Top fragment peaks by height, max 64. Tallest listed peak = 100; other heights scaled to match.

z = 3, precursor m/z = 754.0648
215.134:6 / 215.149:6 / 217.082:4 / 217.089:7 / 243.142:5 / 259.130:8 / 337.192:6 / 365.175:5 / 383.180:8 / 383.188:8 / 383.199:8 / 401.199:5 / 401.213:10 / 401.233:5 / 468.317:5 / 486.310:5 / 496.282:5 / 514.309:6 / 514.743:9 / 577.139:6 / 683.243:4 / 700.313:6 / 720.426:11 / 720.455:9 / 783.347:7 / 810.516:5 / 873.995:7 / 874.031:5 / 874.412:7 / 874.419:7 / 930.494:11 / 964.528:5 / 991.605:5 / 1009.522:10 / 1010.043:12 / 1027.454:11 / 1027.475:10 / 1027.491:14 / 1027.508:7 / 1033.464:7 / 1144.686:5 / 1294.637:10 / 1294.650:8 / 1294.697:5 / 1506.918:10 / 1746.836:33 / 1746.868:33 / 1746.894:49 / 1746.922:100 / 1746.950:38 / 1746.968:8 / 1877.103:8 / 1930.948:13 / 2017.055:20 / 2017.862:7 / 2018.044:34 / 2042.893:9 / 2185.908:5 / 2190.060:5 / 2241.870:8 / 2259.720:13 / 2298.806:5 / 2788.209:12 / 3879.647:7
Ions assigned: 783.347 y7; 1027.475 y9; 1294.637 y12; 1746.894 y16; 930.494 y17++; 2018.044 y19; 1009.522 y19++; 401.199 b4; 383.188 b4-H2O; 496.282 b5-H2O; 1144.686 b11-H2O
Putative IDs:
- ELSAIPQVKPVAPFGAC(+57.02)FNSK - highly likely
Modified residues: carbamidomethylation on C17
Calculated monoisotopic mass: 2259.1722 Da
Precursor mass error: +0.2 ppm
Intensity explained: 21%
Bonds covered: 6 of 20
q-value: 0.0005
Measured neutral mass: 2259.173 Da
Order not shown by the fragments: E1-L2, S3-A4, P6-K9, P10-A12, P13-F14, G15-K21

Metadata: Derived from Gossypium hirsutum. The sample: material: cottonseed meal protein isolate; treatment: gossypol removal (phosphoric acid in ethanol). Proteins were subjected to digestion with trypsin. Spectra from TripleTOF 6600.